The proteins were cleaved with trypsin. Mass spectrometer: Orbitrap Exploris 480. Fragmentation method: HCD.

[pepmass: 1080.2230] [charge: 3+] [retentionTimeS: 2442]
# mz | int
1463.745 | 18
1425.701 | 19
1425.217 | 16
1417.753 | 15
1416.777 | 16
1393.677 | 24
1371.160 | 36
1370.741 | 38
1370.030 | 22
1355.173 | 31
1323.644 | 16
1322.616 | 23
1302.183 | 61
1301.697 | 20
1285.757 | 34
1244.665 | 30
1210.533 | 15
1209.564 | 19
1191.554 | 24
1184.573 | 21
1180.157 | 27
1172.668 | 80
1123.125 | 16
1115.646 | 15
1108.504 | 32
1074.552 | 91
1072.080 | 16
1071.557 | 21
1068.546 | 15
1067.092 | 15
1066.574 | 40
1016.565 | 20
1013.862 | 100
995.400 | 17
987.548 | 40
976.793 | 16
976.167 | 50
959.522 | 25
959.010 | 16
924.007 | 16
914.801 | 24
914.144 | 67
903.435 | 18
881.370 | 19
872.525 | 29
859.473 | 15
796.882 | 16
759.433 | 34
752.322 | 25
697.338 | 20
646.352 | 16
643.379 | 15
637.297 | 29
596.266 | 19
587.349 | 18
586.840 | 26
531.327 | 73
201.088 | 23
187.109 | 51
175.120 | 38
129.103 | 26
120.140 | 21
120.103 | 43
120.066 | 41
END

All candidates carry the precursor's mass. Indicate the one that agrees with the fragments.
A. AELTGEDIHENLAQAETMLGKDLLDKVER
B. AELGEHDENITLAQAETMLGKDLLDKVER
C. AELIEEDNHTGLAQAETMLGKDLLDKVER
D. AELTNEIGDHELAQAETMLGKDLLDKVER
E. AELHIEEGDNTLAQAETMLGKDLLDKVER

Candidate B, AELGEHDENITLAQAETMLGKDLLDKVER. The matched b and y ions number 19 for A, 25 for B, 19 for C, 19 for D and 20 for E.

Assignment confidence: 0.99
Interpreted peaks: precursor-NH3+++ = 1074.552; y10+ = 1172.668; y4+ = 531.327; y8+ = 987.548; y1+ = 175.120; y6+ = 759.433; y11+ = 1285.757; b10+ = 1108.504; y7+ = 872.525; b6+ = 637.297; y10++ = 586.840; b7+ = 752.322; b13+ = 1393.677; b12+ = 1322.616; b2+ = 201.088; b13++ = 697.338; y23++ = 1301.697; b8+ = 881.370; b11-H2O++ = 596.266; y25-H2O++ = 1425.701; b9+ = 995.400; b15++ = 796.882; y5+ = 646.352; y12+ = 1416.777; y17++ = 959.010; y15++ = 859.473; y9+ = 1115.646; y11++ = 643.379